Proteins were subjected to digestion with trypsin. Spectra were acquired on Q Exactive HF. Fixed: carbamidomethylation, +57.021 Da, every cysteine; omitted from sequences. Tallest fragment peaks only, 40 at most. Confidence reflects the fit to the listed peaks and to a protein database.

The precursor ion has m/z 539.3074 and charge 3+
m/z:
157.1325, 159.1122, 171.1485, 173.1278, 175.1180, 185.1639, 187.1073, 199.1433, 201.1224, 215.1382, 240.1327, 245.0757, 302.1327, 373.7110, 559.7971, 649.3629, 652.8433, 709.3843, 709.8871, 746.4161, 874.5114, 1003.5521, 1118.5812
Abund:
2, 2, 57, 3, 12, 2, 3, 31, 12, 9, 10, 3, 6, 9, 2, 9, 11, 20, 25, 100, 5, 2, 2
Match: VVLSVDEKPPYTIR [99%]
Modifications: none; Elemental formula: C74H122N18O22; Calculated monoisotopic mass: 1614.8981 Da; Matched intensity: 96%; Bonds covered: 8 of 13; Measured neutral mass: 1614.900 Da; Order not shown by the fragments: S4-V5, P10-I13
Peak identities:
m/z 159.1122: internal SV-CO
m/z 171.1485: a2
m/z 173.1278: internal LS-CO
m/z 175.1180: y1
m/z 187.1073: internal SV
m/z 199.1433: b2
m/z 201.1224: internal LS
m/z 215.1382: internal TI
m/z 245.0757: internal DE
m/z 302.1327: internal SVD
m/z 373.7110: y6(2+)
m/z 559.7971: y9(2+)
m/z 649.3629: y5
m/z 652.8433: y11(2+)
m/z 709.3843: y12(2+)
m/z 709.8871: y12(2+) iso1
m/z 746.4161: y6
m/z 874.5114: y7
m/z 1003.5521: y8
m/z 1118.5812: y9